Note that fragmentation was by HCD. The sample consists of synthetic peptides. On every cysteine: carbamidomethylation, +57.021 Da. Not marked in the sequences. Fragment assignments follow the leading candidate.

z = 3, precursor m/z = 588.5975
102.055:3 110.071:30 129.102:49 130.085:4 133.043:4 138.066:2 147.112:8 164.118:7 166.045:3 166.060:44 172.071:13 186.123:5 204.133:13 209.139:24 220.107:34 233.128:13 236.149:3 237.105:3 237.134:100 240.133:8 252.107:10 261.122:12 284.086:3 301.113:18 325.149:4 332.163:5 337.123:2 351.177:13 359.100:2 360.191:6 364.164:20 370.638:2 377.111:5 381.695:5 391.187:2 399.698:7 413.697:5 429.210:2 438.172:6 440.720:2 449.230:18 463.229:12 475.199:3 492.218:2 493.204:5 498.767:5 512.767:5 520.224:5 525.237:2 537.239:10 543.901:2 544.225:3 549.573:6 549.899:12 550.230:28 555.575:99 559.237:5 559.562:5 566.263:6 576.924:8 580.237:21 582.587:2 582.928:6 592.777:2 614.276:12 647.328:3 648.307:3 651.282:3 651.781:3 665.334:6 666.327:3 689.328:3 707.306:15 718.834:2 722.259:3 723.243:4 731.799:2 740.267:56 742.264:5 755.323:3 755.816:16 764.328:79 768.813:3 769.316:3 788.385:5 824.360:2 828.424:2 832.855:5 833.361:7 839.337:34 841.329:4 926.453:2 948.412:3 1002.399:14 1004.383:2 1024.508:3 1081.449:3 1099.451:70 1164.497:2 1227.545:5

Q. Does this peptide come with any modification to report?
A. No modification to report.

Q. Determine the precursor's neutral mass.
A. Applying (m/z − 1.00728) × 3 yields 1762.771 Da.

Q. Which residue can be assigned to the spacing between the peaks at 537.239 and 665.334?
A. The match is lysine (K): gap 128.095, residue mass 128.095.

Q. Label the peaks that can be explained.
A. 147.112 y1 | 204.133 y2 | 364.164 y3 | 493.204 y4 | 580.237 y5 | 740.267 y6 | 370.638 y6++ | 839.337 y7 | 1002.399 y8 | 1099.451 y9 | 550.230 y9++ | 1227.545 y10 | 614.276 y10++ | 707.306 y12++ | 764.328 y13++ | 832.855 y14++ | 555.575 y14+++ | 237.134 b2 | 351.177 b3 | 537.239 b5 | 665.334 b6 | 381.695 b7++ | 463.229 b8++ | 1024.508 b9 | 512.767 b9++ | 592.777 b10++ | 129.102 y1-H2O | 130.085 y1-NH3 | 186.123 y2-H2O | 475.199 y4-H2O | 722.259 y6-H2O | 723.243 y6-NH3 | 1081.449 y9-H2O | 755.323 y13-H2O++ | 755.816 y13-NH3++ | 647.328 b6-H2O | 648.307 b6-NH3 | 209.139 a2 | 172.071 internal NG | 233.128 internal PY-CO | 252.107 internal HN | 261.122 internal PY | 301.113 internal NGE | 359.100 internal CSE-H2O | 360.191 internal PYV | 377.111 internal CSE | 429.210 internal NGEK | 438.172 internal HNGE | 520.224 internal PYVC | 102.055 immonium E | 110.071 immonium H | 133.043 immonium C(cam) | 833.361 y14++ isotope

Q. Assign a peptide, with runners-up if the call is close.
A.
1. VHNGEKPYVCSECGK 0.99